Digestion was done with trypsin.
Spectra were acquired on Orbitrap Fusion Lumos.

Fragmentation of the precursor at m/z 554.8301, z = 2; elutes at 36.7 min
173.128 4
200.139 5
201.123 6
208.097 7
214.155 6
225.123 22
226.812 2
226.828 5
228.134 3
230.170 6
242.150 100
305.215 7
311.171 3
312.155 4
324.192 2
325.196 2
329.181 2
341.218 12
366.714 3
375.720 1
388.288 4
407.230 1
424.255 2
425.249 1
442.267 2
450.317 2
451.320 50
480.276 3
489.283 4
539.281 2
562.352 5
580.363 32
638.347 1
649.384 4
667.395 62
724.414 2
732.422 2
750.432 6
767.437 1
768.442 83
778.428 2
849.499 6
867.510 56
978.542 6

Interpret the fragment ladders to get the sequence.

Taking the precursor at m/z 554.8301 with its charge of 2+, we get a neutral mass of 1107.646 Da.

y series, C-terminal end first, starting from the mass of water plus a proton (19.018):
y1 451.320: +432.302 = K(+304.21)
y2 580.363: +129.043 = E
y3 667.395: +87.032 = S
y4 768.442: +101.047 = T
y5 867.510: +99.068 = V
Difference between MH+ and the last y ion: 241.14 = a gap that could be L/I + Q

b ladder, starting at 1.007 for a proton, read from the N-terminus:
b2 242.150: +241.143 = a gap that could be L/I + Q
b3 341.218: +99.068 = V
b4 442.267: +101.049 = T
Subtract the last b ion from the whole peptide (MH+, less water): 648.38 = an unassigned stretch

What the steps support is <241.143>VTSEK[TMTpro]; they leave the rest open.

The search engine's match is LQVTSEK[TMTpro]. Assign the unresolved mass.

LQ accounts for the 241.143 gap (calc. 241.143).
Peptide mass: 1107.646 Da (calculated).

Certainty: 0.99
Peak assignments: 173.128 (internal VT-CO), 200.139 (internal QV-CO), 201.123 (internal VT), 214.155 (a2), 225.123 (b2-NH3), 228.134 (internal QV), 242.150 (b2), 305.215 (whole tag), 311.171 (internal QVT-H2O), 324.192 (b3-NH3), 329.181 (internal QVT), 341.218 (b3), 375.720 (y4-H2O++), 424.255 (b4-H2O), 425.249 (y5-H2O++), 442.267 (b4), 451.320 (y1), 489.283 (y6-H2O++), 562.352 (y2-H2O), 580.363 (y2), 649.384 (y3-H2O), 667.395 (y3), 750.432 (y4-H2O), 768.442 (y4), 849.499 (y5-H2O), 867.510 (y5), 978.542 (y6-NH3)